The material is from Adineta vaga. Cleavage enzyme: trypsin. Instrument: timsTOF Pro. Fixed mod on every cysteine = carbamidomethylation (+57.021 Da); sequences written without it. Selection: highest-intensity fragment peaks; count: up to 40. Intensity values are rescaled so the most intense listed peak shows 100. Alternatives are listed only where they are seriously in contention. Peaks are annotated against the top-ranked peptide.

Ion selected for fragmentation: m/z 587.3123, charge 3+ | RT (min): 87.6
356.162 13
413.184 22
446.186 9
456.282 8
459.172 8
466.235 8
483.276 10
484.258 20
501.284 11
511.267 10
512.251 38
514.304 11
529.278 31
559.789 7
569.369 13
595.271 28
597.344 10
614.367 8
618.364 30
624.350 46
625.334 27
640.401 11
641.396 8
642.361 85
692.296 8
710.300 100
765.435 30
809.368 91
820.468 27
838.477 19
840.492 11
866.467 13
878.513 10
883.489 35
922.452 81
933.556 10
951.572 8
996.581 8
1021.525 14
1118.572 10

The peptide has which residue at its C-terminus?
Lysine, written K.

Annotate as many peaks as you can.
356.162 b3-NH3
413.184 b4-NH3
459.172 int. VDED
466.235 y4
501.284 a5
511.267 y9^2
512.251 b5-NH3
514.304 int. PFGVI
529.278 b5
559.789 y10^2
595.271 y5
614.367 a6
624.350 b6-H2O
625.334 b6-NH3
642.361 b6
692.296 y6-H2O
710.300 y6
809.368 y7
820.468 b8-H2O
838.477 b8
922.452 y8
933.556 b9-H2O
951.572 b9
1021.525 y9
1118.572 y10

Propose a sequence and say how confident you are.
QPFGVIPVLVDEDGFK
Estimated probability: 99%
Could also be: n/a
Apparently also in the isolation window: KLDVLANELFINMLK, 3+, precursor 587.67. Ions: b4 456.282, b5 569.369, y5 618.364, b6 640.401, y6 765.435, y7 878.513, b8 883.489